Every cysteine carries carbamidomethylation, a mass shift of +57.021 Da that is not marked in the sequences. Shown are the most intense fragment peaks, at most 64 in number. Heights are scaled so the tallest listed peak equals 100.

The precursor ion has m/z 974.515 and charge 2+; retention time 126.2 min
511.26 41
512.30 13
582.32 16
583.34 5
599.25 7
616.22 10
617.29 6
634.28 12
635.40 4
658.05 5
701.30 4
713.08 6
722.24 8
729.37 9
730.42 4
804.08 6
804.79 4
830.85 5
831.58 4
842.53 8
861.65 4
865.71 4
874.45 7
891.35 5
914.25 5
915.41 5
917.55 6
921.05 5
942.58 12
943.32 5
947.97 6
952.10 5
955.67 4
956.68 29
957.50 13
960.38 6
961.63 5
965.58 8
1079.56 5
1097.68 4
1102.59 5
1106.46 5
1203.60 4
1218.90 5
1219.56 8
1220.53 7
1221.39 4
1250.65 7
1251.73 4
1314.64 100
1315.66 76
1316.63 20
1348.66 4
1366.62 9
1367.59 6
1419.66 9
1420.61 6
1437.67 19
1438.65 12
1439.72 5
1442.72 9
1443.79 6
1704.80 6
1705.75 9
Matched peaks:
y5	511.26
y5+i	512.30
y6	582.32
y6+i	583.34
b6-H2O	616.22
b6	634.28
b6+i	635.40
y13(2+)	722.24
y7	729.37
y7+i	730.42
y15(2+)	830.85
y8	842.53
y16(2+)	874.45
y9	955.67
y10	1102.59
b10	1106.46
b11	1219.56
b11+i	1220.53
y12	1314.64
y12+i	1315.66
b12-H2O	1348.66
b12	1366.62
b12+i	1367.59
b13-H2O	1419.66
b13	1437.67
b13+i	1438.65
y13	1442.72
y13+i	1443.79
b16	1704.80
Possible sequences: {"ISSFAQPDM[Oxidation]ILFAPGLPK": 0.99}
PTMs: oxidation on M9
Elemental formula: C91H142N20O25S
Explained intensity: 65%
Backbone bonds with an ion: 11 of 17
Measured neutral mass: 1947.015 Da
Order not fixed by the main ion series: I1-S2, F4-A5, P7-D8, P14-L16, P17-K18

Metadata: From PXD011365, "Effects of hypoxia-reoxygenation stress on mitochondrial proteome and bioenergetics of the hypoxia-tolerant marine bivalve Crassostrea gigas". The sample originates from Magallana gigas. Conditions of this sample: material: gill mitochondria; extract: phosphoprotein-enriched mitochondrial proteins. The protease used was trypsin. Fragmentation technique: CID. Fragment m/z values are accurate only to about 0.5.